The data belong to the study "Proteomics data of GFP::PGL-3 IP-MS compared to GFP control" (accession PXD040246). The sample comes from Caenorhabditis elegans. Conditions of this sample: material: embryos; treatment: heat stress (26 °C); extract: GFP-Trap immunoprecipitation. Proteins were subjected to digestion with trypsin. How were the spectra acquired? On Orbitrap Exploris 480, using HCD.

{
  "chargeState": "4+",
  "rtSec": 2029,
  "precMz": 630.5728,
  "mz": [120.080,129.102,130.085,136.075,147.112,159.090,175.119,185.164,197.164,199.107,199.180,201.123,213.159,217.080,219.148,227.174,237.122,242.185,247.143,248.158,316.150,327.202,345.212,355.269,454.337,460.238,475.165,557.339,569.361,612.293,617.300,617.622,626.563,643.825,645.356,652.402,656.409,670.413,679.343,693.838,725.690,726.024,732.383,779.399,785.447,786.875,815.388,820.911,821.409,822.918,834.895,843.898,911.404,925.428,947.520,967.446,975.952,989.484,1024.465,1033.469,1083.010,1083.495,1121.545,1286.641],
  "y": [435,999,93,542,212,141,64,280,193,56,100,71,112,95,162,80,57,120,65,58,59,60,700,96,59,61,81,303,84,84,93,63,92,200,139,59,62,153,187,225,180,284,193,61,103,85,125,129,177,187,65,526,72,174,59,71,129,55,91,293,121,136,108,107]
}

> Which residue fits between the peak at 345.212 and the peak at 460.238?
The gap comes to 115.026. The residue that fits is aspartate (D), residue mass 115.027.

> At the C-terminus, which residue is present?
That is lysine (K).

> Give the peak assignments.
y(1) (147.112); y(2) (248.158); y(3) (345.212); y(4) (460.238); y(6) (645.356); y(7) (732.383); y(12) (1121.545); y(15)++ (693.838); y(16)++ (786.875); y(17)++ (815.388); y(18)++ (843.898); y(19)++ (925.428); y(20)++ (975.952); y(21)++ (1033.469); y(22)++ (1083.010); b(2) (242.185); b(3) (355.269); b(4) (454.337); b(5) (569.361); b(6) (670.413); b(9) (947.520); b(17)++ (820.911); b(22)+++ (725.690); y(1)-H2O (129.102); y(1)-NH3 (130.085); y(3)-H2O (327.202); y(18)-H2O++ (834.895); y(20)-NH3++ (967.446); y(21)-H2O++ (1024.465); b(6)-H2O (652.402); int. IV-CO (185.164); int. PT (199.107); int. II-CO (199.180); int. IV (213.159); int. DT (217.080); int. II (227.174); int. VDT (316.150); immonium F (120.080); immonium Y (136.075); immonium W (159.090); b(22)+++ isotope (726.024); b(17)++ isotope (821.409)

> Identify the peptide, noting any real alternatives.
1. KIIVDTYGGWGAHGGGAFSGKDPTK - 99%

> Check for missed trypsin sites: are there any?
Number missed: 2, directly after K1 and K21.

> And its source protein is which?
Probable S-adenosylmethionine synthase 3 (sams-3, P50305), residues 253 to 277; the same sequence is also encoded elsewhere (other genes: 3).

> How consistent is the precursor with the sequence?
The calculated m/z is 630.5724, so the error is +0.6 ppm.

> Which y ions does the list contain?
y1, y2, y3, y4, y6, y7, y12, y15, y16, y17, y18, y19, y20, y21 and y22.